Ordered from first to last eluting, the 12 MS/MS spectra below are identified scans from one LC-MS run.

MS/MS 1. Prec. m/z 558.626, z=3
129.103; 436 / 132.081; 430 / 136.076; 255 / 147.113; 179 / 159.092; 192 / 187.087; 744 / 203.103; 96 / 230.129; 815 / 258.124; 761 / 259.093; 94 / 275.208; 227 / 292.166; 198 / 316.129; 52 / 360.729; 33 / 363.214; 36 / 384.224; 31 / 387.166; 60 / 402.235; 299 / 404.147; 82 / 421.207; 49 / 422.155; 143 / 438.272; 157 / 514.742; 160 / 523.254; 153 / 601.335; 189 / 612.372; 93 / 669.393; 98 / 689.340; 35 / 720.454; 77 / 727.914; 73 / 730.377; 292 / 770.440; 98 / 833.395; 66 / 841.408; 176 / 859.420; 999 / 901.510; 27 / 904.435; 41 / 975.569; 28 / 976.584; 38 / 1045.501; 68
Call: VRTNSMGSATGPLPGTK
Estimated probability: 90%
Fragment matches:
y1-H2O: 129.103
y1: 147.113
y4-H2O: 384.224
y4: 402.235
y6: 612.372
y7: 669.393
b6: 689.340
y8: 770.440
b8: 833.395
b9: 904.435
Probably co-isolated: AWEEYYKK [z=2] - b2 258.124, y2 275.208, b3 387.166, y3 438.272, y4 601.335, y5 730.377, y6 859.420, y7 1045.501

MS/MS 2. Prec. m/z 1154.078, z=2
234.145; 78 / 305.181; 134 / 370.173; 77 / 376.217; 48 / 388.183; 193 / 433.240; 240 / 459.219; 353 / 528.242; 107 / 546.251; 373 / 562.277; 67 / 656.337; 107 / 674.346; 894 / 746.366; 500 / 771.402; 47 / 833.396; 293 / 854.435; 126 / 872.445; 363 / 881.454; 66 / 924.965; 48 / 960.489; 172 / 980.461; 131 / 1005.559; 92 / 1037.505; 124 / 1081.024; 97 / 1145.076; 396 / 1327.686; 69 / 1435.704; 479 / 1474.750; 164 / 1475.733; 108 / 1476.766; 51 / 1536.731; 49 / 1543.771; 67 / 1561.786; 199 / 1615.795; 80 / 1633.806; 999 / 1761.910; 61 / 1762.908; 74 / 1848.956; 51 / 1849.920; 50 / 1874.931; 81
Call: SGKDASKPTPGTSLFSPSEGAASK
Estimated probability: 99%
Fragment matches:
y2: 234.145
y3: 305.181
b4-H2O: 370.173
y4: 376.217
b4: 388.183
y5: 433.240
b5: 459.219
b6-H2O: 528.242
b6: 546.251
y6: 562.277
b7-H2O: 656.337
b7: 674.346
y8: 746.366
b8: 771.402
y9: 833.396
b9-H2O: 854.435
b9: 872.445
y18^2: 881.454
y19^2: 924.965
y20^2: 960.489
y10: 980.461
b22^2: 1037.505
b23^2: 1081.024
prec-H2O^2: 1145.076
b14: 1327.686
y15: 1435.704
b15: 1474.750
b16-H2O: 1543.771
b16: 1561.786
y17-H2O: 1615.795
y17: 1633.806
y18: 1761.910
y18 M+1: 1762.908

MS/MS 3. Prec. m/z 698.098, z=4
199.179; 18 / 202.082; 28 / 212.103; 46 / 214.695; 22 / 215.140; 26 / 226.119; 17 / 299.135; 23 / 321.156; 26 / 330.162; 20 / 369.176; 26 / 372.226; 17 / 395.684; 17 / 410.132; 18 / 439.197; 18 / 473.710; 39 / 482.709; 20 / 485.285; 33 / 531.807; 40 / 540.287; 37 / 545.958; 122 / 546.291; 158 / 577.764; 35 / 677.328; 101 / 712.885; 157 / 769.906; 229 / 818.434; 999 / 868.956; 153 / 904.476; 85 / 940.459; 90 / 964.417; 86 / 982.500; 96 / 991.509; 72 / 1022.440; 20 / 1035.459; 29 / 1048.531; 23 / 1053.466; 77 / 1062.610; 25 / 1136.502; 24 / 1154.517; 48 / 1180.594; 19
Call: KMNTTTMSSATPNSSIRPVFGGSVYR
Estimated probability: 90%
Fragment matches:
NS internal: 202.082
PN internal: 212.103
PNS internal: 299.135
y2-NH3: 321.156
b6-H2O^2: 330.162
b7-H2O^2: 395.684
b8-H2O^2: 439.197
y15^3: 545.958
y15^3 M+1: 546.291
b11^2: 577.764
b6: 677.328
y13^2: 712.885
y14^2: 769.906
y15^2: 818.434
y16^2: 868.956
y17^2: 904.476
b9-H2O: 964.417
y19-H2O^2: 982.500
y19^2: 991.509
b10-H2O: 1035.459
b10: 1053.466
b11-H2O: 1136.502
b11: 1154.517

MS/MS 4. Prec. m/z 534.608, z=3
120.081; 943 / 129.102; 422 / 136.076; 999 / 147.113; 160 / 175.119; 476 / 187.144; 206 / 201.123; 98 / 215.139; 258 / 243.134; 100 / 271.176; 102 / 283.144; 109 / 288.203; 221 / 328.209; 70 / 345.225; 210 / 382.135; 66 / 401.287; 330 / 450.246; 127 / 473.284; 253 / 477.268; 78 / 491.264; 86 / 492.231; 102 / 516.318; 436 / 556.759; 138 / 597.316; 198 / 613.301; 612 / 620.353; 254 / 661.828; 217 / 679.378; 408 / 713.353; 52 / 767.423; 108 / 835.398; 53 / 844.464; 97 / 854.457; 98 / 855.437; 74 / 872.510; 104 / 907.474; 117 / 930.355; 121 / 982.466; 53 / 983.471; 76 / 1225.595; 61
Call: YFKDPPSFFQVAR
Estimated probability: 99%
Fragment matches:
F immonium: 120.081
Y immonium: 136.076
y1: 175.119
a2: 283.144
y3: 345.225
y4: 473.284
b9-NH3^2: 556.759
y5: 620.353
y6: 767.423
b7: 835.398
y7: 854.457
b8: 982.466

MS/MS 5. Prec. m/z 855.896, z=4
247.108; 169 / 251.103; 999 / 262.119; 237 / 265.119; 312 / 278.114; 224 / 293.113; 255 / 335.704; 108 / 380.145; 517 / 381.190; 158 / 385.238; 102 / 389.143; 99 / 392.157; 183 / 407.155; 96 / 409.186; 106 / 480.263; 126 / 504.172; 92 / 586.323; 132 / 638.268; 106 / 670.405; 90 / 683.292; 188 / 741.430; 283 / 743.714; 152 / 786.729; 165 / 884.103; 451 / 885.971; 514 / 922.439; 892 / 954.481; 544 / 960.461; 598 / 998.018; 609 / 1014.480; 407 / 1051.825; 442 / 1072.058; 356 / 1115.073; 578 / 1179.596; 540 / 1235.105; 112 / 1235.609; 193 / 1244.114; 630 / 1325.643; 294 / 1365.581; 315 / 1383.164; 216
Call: SYEYNNYEESFSHSSDLTLQQEVPIRER
Estimated probability: 90%
Fragment matches:
b2: 251.103
YE-CO internal: 265.119
YN internal: 278.114
YE internal: 293.113
y5^2: 335.704
b3: 380.145
y6^2: 385.238
EYN-H2O internal: 389.143
YNN internal: 392.157
EYN internal: 407.155
y5: 670.405
y12^2: 741.430
y19^3: 743.714
y20^3: 786.729
y22^3: 884.103
y15^2: 885.971
y17^2: 998.018
y25^3: 1014.480
y19^2: 1115.073
y20^2: 1179.596
y21-H2O^2: 1235.105
y21-H2O^2 M+1: 1235.609
y21^2: 1244.114
y22^2: 1325.643

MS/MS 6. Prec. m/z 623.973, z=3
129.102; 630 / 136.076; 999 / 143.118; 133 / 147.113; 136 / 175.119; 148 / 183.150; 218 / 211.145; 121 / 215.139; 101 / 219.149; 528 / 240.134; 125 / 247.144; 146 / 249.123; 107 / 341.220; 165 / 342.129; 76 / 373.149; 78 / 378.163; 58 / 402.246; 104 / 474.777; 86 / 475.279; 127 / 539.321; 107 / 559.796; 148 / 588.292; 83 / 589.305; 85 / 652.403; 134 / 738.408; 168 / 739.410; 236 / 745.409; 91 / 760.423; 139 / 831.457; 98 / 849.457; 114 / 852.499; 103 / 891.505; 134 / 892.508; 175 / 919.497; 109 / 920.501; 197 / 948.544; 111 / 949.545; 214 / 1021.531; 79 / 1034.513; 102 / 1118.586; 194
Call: FVEFNDPNFGDELKAK
Estimated probability: 90%
Fragment matches:
y1-H2O: 129.102
y1: 147.113
a2: 219.149
b2: 247.144
y10^2: 559.796
y7: 760.423
y9: 1021.531
y10: 1118.586

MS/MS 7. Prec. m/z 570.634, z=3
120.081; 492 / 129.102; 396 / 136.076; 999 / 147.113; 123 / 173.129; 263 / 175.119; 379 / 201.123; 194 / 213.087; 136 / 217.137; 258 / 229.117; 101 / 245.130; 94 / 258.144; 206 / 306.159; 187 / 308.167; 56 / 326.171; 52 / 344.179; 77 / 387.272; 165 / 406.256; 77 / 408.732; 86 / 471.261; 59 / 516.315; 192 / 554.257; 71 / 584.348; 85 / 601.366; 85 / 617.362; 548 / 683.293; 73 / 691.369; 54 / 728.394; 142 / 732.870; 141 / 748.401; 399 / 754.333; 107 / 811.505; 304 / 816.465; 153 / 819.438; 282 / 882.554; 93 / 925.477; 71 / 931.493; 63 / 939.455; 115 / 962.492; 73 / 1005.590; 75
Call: NKDLIGSYAMTELVR
Estimated probability: 98%
Fragment matches:
Y immonium: 136.076
y1: 175.119
DL-CO internal: 201.123
DL internal: 229.117
IGS internal: 258.144
TEL-H2O internal: 326.171
TEL internal: 344.179
y3: 387.272
b4: 471.261
y4: 516.315
y5: 617.362
b7: 728.394
y6: 748.401
y7: 819.438
b9: 962.492

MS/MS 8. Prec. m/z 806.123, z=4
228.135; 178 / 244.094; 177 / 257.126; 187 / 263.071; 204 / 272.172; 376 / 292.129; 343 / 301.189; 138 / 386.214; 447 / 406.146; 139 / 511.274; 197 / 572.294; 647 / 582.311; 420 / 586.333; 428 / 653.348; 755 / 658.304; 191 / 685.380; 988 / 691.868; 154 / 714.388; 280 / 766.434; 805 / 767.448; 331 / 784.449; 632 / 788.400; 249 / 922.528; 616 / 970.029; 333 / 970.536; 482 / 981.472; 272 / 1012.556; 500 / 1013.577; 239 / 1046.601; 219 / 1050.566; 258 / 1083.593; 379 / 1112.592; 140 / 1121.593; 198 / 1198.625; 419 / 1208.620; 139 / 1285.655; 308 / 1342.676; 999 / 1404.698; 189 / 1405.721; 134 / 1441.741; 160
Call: [Gln->pyro-Glu]-QMYQQQQEEYKDWASSSAQGVIAAAQHR
Estimated probability: 90%
Fragment matches:
AQG internal: 257.126
b3: 406.146
y4: 511.274
y5: 582.311
y6: 653.348
y14^2: 691.868
y7: 766.434
y9: 922.528
y10: 1050.566

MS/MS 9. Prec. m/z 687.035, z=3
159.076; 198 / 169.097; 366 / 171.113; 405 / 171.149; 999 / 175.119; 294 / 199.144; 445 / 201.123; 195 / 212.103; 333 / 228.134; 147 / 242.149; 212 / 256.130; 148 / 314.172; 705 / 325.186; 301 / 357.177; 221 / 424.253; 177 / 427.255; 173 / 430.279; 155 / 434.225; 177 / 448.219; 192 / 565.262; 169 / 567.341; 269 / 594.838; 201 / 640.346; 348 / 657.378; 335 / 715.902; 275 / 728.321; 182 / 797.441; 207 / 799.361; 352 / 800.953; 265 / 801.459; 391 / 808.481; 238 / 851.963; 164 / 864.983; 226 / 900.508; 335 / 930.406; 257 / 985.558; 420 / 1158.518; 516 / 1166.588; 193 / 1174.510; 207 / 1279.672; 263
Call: LGADPNLVLDDGAAAVHLAAR
Estimated probability: 90%
Fragment matches:
b2: 171.113
y1: 175.119
b3: 242.149
y6-NH3^2: 325.186
b4: 357.177
PNLV internal: 424.253
y4: 430.279
y5: 567.341
y13^2: 640.346
y8: 808.481
y17^2: 851.963
y12: 1166.588
y13: 1279.672

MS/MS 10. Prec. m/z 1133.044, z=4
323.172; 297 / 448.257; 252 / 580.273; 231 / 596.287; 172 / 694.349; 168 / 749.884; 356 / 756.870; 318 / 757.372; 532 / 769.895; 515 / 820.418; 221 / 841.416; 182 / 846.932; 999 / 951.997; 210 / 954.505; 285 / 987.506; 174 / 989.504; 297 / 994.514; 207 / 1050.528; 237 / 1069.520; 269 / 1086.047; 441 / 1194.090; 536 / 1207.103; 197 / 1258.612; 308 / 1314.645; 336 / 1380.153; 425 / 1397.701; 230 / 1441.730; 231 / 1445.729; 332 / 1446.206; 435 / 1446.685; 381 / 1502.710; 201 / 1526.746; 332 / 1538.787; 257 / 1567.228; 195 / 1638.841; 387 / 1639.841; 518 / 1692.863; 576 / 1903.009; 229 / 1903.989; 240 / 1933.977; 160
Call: LRAENQELDQSLELMDQESEAQDVAMTQTLQSLKDTQHR
Estimated probability: 90%
Fragment matches:
y13-NH3^2: 769.895
b14^2: 820.418
b7: 841.416
b8: 954.505
y18^2: 1050.528
b9: 1069.520
y19^2: 1086.047
y21^2: 1194.090
y22^2: 1258.612
y24^2: 1380.153
b12: 1397.701
b13: 1526.746
y13-NH3: 1538.787
b14: 1639.841

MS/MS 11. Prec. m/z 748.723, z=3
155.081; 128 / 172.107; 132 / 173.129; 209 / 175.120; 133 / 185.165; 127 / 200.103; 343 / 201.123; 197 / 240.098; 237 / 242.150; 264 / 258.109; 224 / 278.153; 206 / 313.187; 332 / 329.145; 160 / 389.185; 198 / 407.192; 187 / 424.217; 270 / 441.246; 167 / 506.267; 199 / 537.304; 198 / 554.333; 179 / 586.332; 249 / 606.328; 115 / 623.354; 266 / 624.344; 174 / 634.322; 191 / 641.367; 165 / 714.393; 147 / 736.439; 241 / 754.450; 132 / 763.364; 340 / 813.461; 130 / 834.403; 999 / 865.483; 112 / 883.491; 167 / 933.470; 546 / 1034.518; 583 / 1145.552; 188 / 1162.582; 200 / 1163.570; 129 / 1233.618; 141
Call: QALQLSIEQAQTVAEQVEMK
Estimated probability: 99%
Fragment matches:
a2: 172.107
LS-CO internal: 173.129
b2: 200.103
LS internal: 201.123
EQ-H2O internal: 240.098
LQ internal: 242.150
EQ internal: 258.109
y2: 278.153
b3: 313.187
EQA internal: 329.145
y3-H2O: 389.185
y3: 407.192
b4-NH3: 424.217
b4: 441.246
y4: 506.267
b5-NH3: 537.304
b5: 554.333
b6-H2O: 623.354
b6-NH3: 624.344
y5: 634.322
b6: 641.367
b7-H2O: 736.439
b7: 754.450
y6: 763.364
y7: 834.403
b8-H2O: 865.483
b8: 883.491
y8: 933.470
y9: 1034.518
y10-NH3: 1145.552
y10: 1162.582
y11: 1233.618

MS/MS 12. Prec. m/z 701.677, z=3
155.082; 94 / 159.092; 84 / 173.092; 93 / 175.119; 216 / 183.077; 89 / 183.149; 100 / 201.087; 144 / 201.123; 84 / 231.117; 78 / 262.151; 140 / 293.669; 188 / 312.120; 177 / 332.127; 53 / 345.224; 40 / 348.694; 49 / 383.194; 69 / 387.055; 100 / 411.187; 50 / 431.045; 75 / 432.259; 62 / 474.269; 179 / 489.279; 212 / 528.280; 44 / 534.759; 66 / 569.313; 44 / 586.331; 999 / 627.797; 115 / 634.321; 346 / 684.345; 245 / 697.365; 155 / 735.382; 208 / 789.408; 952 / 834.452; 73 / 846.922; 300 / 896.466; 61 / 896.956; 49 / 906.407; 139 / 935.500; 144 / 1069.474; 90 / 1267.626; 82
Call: [Gln->pyro-Glu]-QAEVDPILWYRQETESR
Estimated probability: 99%
Fragment matches:
a2: 155.082
W immonium: 159.092
y1: 175.119
b2: 183.077
y2: 262.151
b3: 312.120
a4: 383.194
b4: 411.187
y8^2: 534.759
y9^2: 627.797
y10^2: 684.345
y12^2: 789.408
y13^2: 846.922

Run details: The origin of the sample is Mus musculus. Conditions of this sample: material: nuclear extract; extract: GFP-trap immunoprecipitate. The proteins underwent trypsin digestion. Run on Q Exactive HF-X, fragmented with HCD.